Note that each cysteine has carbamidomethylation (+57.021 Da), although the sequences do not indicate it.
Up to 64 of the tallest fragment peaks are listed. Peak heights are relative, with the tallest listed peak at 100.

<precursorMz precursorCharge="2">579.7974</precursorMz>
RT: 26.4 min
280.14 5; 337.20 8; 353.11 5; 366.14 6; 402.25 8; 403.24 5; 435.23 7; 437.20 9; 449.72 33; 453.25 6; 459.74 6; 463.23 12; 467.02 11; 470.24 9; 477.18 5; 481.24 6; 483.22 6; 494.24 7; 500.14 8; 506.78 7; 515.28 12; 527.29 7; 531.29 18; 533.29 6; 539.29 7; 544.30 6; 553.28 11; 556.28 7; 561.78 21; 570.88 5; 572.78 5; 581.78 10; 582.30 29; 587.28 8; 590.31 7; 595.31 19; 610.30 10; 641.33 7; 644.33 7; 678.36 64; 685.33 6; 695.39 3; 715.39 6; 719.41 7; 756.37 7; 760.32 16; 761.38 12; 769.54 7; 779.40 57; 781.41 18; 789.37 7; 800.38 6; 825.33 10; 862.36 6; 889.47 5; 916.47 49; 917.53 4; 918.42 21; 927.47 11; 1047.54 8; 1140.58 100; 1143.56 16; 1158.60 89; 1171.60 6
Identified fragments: y4 (402.25); y5 +E (531.29); y6 +F (678.36); y7 +T (779.40); y8 +H (916.47); y9++ +I (515.28); b4 (481.24); b8 (927.47); y7-H2O (761.38); y8-H2O++ (449.72); b4-H2O (463.23); b5-H2O (610.30); precursor (1158.60)
Suggested sequence: EIHTFEGLGR (low); ELHTFEGLGR (low)
The sequence fits with Ile and with Leu.

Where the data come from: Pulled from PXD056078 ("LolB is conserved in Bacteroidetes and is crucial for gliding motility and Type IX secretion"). Sample source (organism): Flavobacterium johnsoniae. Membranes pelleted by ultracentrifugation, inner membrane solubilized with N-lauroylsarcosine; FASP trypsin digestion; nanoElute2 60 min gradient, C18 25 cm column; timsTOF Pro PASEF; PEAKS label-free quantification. Cleavage enzyme: trypsin. Measured on timsTOF Pro.